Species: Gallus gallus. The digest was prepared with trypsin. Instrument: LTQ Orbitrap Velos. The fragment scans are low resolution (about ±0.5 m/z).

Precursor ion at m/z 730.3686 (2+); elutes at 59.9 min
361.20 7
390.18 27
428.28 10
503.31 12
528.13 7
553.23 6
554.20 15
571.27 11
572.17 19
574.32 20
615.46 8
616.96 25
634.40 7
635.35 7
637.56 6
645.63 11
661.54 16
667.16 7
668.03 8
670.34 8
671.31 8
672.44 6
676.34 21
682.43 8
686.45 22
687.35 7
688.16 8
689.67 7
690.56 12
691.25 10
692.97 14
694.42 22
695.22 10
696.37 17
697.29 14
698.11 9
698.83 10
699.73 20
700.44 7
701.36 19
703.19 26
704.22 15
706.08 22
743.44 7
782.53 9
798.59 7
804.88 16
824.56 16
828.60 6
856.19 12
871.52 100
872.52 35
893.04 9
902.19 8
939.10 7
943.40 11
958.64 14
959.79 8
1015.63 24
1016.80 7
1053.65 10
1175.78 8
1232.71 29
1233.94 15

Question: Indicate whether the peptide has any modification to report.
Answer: Yes. Modification list: carbamidomethylation on C4.

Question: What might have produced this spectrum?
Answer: QVGC[+57.0215]GSPLSALGSAR, 99%

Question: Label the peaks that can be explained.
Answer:
y4 390.18
y5 503.31
y6 574.32
y7 661.54
y9 871.52
y10 958.64
y11 1015.63
y12 1175.78
y13 1232.71
y13²⁺ 616.96
b7 686.45
b4-NH3 428.28
b6-H2O 571.27
b6-NH3 572.17
b11-NH3 1053.65
b7+i 687.35
y9+i 872.52
y10+i 959.79
y11+i 1016.80

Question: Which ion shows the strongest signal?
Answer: m/z 871.52 is due to y9, that is, the last 9 residues (PLSALGSAR), charge 1+.

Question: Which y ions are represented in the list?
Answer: y4, y5, y6, y7, y9, y10, y11, y12 and y13.

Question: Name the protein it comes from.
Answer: Soluble scavenger receptor cysteine-rich domain-containing protein SSC5D (PIT54, A0A8V0XEL0), residues 437 to 451; the same sequence is also encoded elsewhere (other genes: 1).

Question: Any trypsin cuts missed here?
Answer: Missed cleavages: none.